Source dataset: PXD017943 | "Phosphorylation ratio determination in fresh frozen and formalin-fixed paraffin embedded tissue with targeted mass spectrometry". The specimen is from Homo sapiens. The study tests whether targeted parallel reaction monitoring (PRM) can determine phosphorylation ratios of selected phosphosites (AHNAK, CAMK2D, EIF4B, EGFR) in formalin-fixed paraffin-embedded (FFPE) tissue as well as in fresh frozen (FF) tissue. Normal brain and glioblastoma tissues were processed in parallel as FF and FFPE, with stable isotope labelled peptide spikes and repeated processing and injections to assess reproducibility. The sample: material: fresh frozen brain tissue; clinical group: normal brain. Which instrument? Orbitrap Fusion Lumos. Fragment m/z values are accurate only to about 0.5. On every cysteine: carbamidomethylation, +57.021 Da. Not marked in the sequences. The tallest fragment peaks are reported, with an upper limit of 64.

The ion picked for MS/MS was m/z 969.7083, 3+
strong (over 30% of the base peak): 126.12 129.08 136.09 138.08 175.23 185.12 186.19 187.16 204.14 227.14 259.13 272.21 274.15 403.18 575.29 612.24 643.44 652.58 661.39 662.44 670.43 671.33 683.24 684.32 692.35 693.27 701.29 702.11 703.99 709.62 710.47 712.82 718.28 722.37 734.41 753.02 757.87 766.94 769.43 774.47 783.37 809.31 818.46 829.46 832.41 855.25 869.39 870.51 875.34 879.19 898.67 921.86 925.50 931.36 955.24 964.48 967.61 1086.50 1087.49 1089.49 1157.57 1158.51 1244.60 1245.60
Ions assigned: y1 at 175.23; y2 at 274.15; y3 at 403.18; y5 at 575.29; y6 at 722.37; b14-H3PO4^2 or y21^3 at 783.37; b14^2 at 832.41; y7 at 869.39; y9 at 1086.50; y9 isotope at 1087.49; y10 at 1157.57; y10 isotope at 1158.51; y11 at 1244.60; y11 isotope at 1245.60
Shortlist:
1. ECDRSHSGSS[+79.9663]SS[+79.9663]LLSAGCFFGDEVR, 0.10
2. ECDRSHSGSSS[+79.9663]S[+79.9663]LLSAGCFFGDEVR, 0.10
3. ECDRSHSGSS[+79.9663]S[+79.9663]SLLSAGCFFGDEVR, 0.05
4. ECDRSHSGS[+79.9663]SSS[+79.9663]LLSAGCFFGDEVR, 0.05
5. other, 0.70
Same sequence; the site is what is uncertain.